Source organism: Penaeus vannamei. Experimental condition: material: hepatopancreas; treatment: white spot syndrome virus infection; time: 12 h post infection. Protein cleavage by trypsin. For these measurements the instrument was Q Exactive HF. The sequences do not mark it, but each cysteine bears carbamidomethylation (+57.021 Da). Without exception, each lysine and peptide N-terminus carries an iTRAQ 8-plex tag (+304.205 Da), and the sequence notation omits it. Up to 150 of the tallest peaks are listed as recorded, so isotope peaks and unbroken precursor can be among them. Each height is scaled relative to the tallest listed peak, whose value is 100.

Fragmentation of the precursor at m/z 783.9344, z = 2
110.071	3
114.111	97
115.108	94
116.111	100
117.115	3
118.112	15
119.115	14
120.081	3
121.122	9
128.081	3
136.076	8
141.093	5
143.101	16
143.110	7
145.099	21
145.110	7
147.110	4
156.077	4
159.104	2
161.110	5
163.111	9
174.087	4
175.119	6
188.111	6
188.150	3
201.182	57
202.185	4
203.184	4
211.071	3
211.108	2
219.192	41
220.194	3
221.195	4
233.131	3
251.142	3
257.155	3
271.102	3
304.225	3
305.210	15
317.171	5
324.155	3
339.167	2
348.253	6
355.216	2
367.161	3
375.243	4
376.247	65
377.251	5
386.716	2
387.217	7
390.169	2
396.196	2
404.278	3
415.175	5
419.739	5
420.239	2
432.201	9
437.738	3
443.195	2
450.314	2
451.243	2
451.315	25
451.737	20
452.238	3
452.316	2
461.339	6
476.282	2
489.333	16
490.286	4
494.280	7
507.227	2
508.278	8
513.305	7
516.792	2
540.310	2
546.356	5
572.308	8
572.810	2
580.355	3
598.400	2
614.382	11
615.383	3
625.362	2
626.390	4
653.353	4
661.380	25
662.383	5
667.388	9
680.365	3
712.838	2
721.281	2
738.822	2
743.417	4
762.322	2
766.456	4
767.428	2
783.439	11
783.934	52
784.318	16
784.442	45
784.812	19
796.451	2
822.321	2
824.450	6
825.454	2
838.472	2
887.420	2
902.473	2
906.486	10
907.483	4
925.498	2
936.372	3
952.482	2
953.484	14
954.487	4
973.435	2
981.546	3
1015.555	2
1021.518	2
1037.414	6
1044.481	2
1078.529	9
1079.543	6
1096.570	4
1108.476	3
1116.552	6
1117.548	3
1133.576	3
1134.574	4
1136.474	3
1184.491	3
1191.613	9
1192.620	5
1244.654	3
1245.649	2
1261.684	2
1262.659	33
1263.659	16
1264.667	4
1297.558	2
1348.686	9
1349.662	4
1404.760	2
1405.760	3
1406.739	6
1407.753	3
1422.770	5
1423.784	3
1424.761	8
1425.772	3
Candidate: ALGDYEYK
Match probability: 99%
Precursor error: -0.5 ppm | Explained intensity: 53% | Protein: Protein phosphatase 1B (C7M84_008469, A0A423T9I1)
Explained peaks: 114.111 is reporter ion, 115.108 is reporter ion, 116.111 is reporter ion, 117.115 is reporter ion, 118.112 is reporter ion, 119.115 is reporter ion, 121.122 is reporter ion, 136.076 is Y immonium, 305.210 is whole tag, 348.253 is a1, 376.247 is b1, 377.251 is b1 isotope, 451.315 is y1, 452.316 is y1 isotope, 461.339 is a2, 489.333 is b2, 546.356 is b3, 614.382 is y2, 615.383 is y2 isotope, 661.380 is b4, 662.383 is b4 isotope, 743.417 is y3, 783.934 is precursor^2, 784.442 is precursor^2 isotope, 796.451 is a5, 824.450 is b5, 825.454 is b5 isotope, 906.486 is y4, 907.483 is y4 isotope, 953.484 is b6, 954.487 is b6 isotope, 1021.518 is y5, 1078.529 is y6, 1116.552 is b7, 1117.548 is b7 isotope, 1191.613 is y7, 1192.620 is y7 isotope